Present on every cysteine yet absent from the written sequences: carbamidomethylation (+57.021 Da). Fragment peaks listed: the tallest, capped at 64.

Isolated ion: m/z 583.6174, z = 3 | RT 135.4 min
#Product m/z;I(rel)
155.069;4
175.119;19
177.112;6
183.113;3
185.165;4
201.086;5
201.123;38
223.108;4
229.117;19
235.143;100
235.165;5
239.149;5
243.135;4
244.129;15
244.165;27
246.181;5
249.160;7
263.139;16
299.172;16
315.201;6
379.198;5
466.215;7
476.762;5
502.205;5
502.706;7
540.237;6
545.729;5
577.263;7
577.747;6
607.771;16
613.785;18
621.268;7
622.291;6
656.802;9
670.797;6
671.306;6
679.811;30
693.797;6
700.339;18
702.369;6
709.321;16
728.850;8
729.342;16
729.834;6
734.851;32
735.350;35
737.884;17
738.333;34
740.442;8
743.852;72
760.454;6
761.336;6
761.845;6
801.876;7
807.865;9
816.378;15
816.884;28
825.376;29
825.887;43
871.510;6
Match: unidentified
Precursor neutral mass: 1747.830 Da

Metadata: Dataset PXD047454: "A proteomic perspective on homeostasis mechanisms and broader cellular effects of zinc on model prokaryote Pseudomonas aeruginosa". The sample originates from Pseudomonas aeruginosa PAO1. Recorded for this sample: material: cells; medium: M9 minimal medium; time: 16 h (mid-log phase). Proteolytic enzyme: trypsin. Instrument of acquisition: Q Exactive.